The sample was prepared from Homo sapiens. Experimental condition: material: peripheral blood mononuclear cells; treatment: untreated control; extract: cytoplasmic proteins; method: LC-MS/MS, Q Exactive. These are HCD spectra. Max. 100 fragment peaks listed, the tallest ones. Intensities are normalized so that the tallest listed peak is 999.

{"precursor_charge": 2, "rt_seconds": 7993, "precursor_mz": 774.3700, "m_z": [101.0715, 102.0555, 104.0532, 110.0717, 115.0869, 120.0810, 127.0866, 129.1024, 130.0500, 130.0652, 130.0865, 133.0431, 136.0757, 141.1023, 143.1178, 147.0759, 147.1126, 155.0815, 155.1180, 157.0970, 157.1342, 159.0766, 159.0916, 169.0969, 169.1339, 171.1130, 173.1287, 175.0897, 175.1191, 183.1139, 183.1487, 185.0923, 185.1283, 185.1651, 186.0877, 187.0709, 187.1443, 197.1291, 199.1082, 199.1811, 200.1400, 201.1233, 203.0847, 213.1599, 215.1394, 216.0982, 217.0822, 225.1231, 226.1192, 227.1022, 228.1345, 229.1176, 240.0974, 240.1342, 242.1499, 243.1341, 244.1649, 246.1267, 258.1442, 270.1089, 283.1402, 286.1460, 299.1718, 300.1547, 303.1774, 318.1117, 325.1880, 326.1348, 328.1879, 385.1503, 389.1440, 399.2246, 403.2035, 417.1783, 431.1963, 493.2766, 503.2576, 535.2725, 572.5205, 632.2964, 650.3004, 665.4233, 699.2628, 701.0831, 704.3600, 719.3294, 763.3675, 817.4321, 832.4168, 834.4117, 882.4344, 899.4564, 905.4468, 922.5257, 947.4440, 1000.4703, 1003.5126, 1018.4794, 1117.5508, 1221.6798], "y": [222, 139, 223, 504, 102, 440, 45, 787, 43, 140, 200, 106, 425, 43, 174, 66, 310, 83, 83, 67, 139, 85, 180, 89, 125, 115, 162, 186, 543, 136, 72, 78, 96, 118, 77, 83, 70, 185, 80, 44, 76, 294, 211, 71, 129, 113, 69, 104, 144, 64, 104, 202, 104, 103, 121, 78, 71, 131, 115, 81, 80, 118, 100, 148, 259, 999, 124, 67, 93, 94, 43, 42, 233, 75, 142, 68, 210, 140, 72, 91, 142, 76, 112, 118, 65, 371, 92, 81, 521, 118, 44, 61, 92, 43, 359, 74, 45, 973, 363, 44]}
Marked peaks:
175.1191 → y1 +R
303.1774 → y2 +Q
503.2576 → y4 +AE
632.2964 → y5 +E
719.3294 → y6 +S
832.4168 → y7 +I
947.4440 → y8 +D
1018.4794 → y9 +A
1117.5508 → y10 +V
203.0847 → b2 +MA
318.1117 → b3 +D
431.1963 → b4 +L
1000.4703 → y9-H2O
175.0897 → a2
403.2035 → a4
300.1547 → int ADL
328.1879 → int DLV
399.2246 → int ADLV
101.0715 → immonium Q
102.0555 → immonium E
104.0532 → immonium M
Putative peptide: MADLVADISEAEQR, probability 99%
PTMs: none
Elemental formula: C63H106N18O25S
Precursor error: -2.8 ppm
Matched intensity: 39%
Protein match: Amyloid beta A4 precursor protein-binding family B member 1-interacting protein (APBB1IP, Q7Z5R6)
Species: Homo sapiens
Residues the ladder does not order: M1-A2, A11-E12